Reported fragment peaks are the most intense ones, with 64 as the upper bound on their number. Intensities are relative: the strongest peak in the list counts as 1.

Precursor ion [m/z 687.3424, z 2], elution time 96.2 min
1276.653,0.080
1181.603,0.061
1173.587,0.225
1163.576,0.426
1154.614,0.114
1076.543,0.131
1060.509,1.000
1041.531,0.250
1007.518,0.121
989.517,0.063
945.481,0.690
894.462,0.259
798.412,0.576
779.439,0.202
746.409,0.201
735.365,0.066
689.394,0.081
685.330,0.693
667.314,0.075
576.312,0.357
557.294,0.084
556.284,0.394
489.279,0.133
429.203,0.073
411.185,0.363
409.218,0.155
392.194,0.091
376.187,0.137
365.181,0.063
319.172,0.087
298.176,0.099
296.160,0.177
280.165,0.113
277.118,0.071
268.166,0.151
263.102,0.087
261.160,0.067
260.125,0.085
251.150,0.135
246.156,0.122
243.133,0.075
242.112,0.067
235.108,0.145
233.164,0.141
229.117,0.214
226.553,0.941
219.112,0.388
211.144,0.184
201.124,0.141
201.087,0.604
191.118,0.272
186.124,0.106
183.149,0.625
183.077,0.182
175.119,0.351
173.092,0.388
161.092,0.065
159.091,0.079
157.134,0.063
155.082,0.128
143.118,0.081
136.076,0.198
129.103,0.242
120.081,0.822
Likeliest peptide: EAIDFLEFYAR
P(correct): 99%
Not ruled out: none in contention
Modified residues: none
Formula: C65H92N14O19
Calculated mass: 1372.6663 Da
Share of listed intensity explained: 55%
From protein: L-glutamate gamma-semialdehyde dehydrogenase (Ferpe_1995, H9UEV0)
Protein positions: 144-154
Organism: Fervidobacterium pennivorans
Termini: one end was not made by the enzyme
Order taken from the database: E1-A2
Fragment ions:
1060.51 y8
120.08 imm. F
685.33 y5
945.48 y7
201.09 b2
798.41 y6
556.28 y4
173.09 a2
411.19 b4-H2O
175.12 y1
1173.59 y9
229.12 internal ID
136.08 imm. Y
183.08 b2-H2O
296.16 b3-H2O
409.22 y3
235.11 internal YA
233.16 internal FL-CO
201.12 internal ID-CO
376.19 internal IDF
246.16 y2
392.19 y3-NH3
263.10 internal DF
243.13 internal LE
667.31 y5-H2O
277.12 internal EF
261.16 internal FL

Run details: Biological source: Fervidobacterium pennivorans DSM 9078. Conditions of this sample: strain: DSM 9078; genome: CP003260. The peptides result from digestion with trypsin. MS/MS acquired on Orbitrap Exploris 480.